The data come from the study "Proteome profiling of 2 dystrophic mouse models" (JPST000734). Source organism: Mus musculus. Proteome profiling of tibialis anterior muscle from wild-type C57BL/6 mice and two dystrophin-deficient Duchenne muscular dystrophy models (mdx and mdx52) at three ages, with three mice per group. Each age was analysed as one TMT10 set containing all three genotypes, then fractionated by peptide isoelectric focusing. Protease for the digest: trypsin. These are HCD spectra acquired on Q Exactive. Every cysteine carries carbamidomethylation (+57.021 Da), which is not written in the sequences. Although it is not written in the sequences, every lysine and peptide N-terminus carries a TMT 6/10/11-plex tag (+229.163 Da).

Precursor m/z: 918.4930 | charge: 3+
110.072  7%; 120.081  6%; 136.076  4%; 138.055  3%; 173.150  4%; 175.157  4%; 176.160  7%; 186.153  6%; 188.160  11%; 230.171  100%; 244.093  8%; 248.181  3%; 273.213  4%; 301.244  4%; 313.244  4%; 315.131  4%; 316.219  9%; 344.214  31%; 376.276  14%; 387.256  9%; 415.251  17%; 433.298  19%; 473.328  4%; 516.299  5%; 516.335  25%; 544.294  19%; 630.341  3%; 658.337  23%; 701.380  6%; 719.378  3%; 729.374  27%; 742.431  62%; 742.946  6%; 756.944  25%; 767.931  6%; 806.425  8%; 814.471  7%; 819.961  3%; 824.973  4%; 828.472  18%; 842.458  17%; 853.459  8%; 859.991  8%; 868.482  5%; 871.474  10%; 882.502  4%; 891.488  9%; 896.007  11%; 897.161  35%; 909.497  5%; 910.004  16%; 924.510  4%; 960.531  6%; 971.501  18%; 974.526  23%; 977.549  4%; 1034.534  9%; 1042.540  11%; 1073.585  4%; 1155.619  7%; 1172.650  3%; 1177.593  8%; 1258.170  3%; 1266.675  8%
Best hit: NAENAIEALKE[+14.0157]YEPEM[+15.9949]GK (0.80) or NAENAIEALKE[+14.0157]YEP[+15.9949]EMGK (0.05)
Same sequence; the site is what is uncertain.
Marked peaks, assuming the first: 376.28 y1, 433.30 y2, 806.43 y5, 344.21 b1, 415.25 b2, 544.29 b3, 658.34 b4, 729.37 b5, 842.46 b6, 971.50 b7, 1042.54 b8, 1155.62 b9, 756.94 b10^2+, 828.47 b11^2+, 910.00 b12^2+, 974.53 b13^2+, 516.34 y3-CH4SO, 742.43 y5-CH4SO, 871.47 y6-CH4SO, 1034.53 y7-CH4SO, 1177.59 y8-CH4SO, 819.96 b11-NH3^2+, 316.22 a1, 387.26 a2, 516.30 a3, 630.34 a4, 701.38 a5, 897.16 precursor-CH4SO^3+, 244.09 int. EN, 315.13 int. AEN, 136.08 immonium Y, 230.17 cleaved tag